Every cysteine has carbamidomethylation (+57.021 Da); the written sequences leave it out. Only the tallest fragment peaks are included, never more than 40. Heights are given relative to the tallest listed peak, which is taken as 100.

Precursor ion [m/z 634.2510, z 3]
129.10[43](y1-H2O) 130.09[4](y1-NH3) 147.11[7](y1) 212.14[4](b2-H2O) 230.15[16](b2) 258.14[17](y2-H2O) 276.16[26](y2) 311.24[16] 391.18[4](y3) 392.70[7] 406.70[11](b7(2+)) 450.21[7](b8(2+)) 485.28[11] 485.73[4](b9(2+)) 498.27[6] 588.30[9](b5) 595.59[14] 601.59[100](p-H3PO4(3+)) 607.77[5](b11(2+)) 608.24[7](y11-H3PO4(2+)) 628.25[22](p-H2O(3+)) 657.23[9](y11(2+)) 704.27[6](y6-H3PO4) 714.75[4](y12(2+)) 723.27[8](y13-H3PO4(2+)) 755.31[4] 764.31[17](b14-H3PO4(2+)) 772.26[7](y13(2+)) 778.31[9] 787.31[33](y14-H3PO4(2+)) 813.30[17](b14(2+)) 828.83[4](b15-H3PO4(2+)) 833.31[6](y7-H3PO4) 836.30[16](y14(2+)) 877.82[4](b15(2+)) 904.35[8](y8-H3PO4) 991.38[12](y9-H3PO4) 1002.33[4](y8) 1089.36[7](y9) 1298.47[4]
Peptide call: TKKDDSHSAEDS[+79.9663]EDEK
Probability: 0.98
Close rivals: n/a
Mods: phosphorylation on S12; Matched intensity: 86%; Bond coverage: 11 of 15; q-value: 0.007; Protein: Nuclear ubiquitous casein and cyclin-dependent kinase substrate 1 (NUCKS1, Q9H1E3); Residues: 68-83; Precursor neutral mass: 1899.731 Da; Residues whose order the peaks leave open: T1-K2, S6-H7, E10-D11, S12-E13

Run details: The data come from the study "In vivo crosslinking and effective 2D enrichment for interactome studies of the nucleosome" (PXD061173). The sample material stems from Homo sapiens. Sample details: strain: K562; material: whole cells; treatment: in vivo crosslinking with DSBSO; dose: 2 mM DSBSO; extract: DBCO bead affinity enrichment of crosslinked peptides, size exclusion fractionation; fraction: SEC fraction 9. The peptides result from digestion with trypsin. Which instrument and fragmentation? Orbitrap Eclipse and HCD.